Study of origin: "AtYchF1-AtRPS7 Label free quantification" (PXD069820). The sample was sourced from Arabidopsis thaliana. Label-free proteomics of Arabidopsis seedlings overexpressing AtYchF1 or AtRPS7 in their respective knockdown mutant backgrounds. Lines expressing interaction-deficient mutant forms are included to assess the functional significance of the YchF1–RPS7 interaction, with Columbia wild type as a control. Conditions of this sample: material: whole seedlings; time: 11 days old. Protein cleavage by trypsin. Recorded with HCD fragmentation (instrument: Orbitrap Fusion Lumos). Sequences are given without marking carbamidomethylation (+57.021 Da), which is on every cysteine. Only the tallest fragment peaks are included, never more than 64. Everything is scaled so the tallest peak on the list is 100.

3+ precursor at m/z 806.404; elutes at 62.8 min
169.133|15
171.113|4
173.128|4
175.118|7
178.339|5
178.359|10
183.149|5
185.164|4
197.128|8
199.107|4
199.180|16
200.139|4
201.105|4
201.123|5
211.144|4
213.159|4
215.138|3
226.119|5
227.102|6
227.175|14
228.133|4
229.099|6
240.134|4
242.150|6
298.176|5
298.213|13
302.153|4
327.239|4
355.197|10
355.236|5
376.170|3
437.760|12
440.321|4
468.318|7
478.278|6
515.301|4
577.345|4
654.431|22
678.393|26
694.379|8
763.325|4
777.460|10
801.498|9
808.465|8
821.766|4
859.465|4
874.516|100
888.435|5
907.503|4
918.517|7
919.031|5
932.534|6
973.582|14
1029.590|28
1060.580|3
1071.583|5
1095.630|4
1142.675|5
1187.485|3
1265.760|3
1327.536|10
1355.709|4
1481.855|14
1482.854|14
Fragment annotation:
* 874.52 = y8
* 678.39 = y6
* 973.58 = y9
* 437.76 = y8²⁺
* 1327.54 = b12-H2O
* 777.46 = y7
* 175.12 = y1
* 478.28 = y4
* 298.18 = int(PVT)
* 577.35 = y5
* 171.11 = b2
* 302.15 = b3
Top hit: LGMMSFFEEDGTVVPVTVVGFR
Match confidence: 0.90
PTMs: none
Bonds covered: 9 of 21
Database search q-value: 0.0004
Observed mass: 2416.190 Da
Residues whose order the peaks leave open: L1-G2, M4-V13, V19-F21
Probably mixed in: LIALGLPEKPLELPMFPLVLGR, 3+, precursor 806.15. Ions: b2 227.18, b3 298.21, b5 468.32, y6 654.43, y7 801.50, y8 932.53, y9 1029.59, y10 1142.68, y13 1481.86